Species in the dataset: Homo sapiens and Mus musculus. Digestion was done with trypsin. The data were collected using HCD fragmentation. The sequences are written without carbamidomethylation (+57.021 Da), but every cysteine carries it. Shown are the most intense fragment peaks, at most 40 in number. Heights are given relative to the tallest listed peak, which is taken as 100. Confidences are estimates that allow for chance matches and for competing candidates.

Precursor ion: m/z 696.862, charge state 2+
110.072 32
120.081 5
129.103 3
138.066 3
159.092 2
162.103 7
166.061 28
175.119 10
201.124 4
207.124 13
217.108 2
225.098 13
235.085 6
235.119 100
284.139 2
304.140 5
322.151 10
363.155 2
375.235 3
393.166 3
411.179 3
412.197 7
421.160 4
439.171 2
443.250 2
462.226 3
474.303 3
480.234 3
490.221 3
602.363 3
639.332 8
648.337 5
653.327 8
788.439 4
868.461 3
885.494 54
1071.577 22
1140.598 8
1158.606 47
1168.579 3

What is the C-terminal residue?
The residue is arginine (R).

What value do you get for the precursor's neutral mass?
Using (m/z − 1.00728) × 2, the mass is 1391.709 Da.

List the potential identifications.
PHSWPWQVSLR
Confidence in the match: confident, 99%

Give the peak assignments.
110.072 -> Imm-H | 159.092 -> Imm-W | 175.119 -> y1 | 201.124 -> internal-SL | 207.124 -> a2 | 217.108 -> b2-H2O | 225.098 -> internal-HS | 235.119 -> b2 | 284.139 -> internal-WP | 304.140 -> b3-H2O | 322.151 -> b3 | 375.235 -> y3 | 393.166 -> internal-HSW-H2O | 411.179 -> internal-HSW | 412.197 -> internal-PWQ | 443.250 -> y7++ | 474.303 -> y4 | 490.221 -> b4-H2O | 602.363 -> y5 | 639.332 -> y10-H2O++ | 648.337 -> y10++ | 788.439 -> y6 | 868.461 -> y7-NH3 | 885.494 -> y7 | 1071.577 -> y8 | 1140.598 -> y9-H2O | 1158.606 -> y9

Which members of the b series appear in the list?
b2 and b3.

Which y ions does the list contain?
y1, y3, y4, y5, y6, y7, y8, y9 and y10.